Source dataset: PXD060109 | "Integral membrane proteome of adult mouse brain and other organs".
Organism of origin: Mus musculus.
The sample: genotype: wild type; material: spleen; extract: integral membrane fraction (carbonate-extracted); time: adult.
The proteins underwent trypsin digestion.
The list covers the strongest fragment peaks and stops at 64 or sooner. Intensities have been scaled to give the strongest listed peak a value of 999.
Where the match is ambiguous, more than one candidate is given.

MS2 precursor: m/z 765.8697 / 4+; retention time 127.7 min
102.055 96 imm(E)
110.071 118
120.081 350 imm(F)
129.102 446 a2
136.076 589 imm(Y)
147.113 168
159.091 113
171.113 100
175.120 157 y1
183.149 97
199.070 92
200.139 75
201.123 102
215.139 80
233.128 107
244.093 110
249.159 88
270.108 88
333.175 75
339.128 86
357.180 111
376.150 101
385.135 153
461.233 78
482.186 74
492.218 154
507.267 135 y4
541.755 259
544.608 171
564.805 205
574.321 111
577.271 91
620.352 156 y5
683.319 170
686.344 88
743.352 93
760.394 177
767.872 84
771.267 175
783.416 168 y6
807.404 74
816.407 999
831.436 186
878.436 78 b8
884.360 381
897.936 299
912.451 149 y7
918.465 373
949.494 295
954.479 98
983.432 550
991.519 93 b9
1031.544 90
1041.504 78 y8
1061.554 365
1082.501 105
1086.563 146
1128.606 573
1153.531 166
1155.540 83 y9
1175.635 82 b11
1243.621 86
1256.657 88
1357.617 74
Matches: {"VGISDRYSIALSDIGDNENEEYLNFAR": "90%"}
Modifications: none
Elemental formula: C132H202N36O48
Monoisotopic mass: 3059.4472 Da
Precursor mass error: +0.8 ppm
Bond coverage: 10 of 26
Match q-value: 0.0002
Protein: NADPH oxidase 2 (Cybb, Q61093)
Species: Mus musculus
Measured neutral mass: 3059.450 Da
Likely co-fragmented peptide: DPEEQGDIVVALYPYDGIHPDDLSFKK [z=4] - 147.113 is y1 | 884.360 is b8 | 949.494 is y8 | 983.432 is b9 | 1082.501 is b10 | 1086.563 is y9 | 1153.531 is b11 | 1256.657 is y11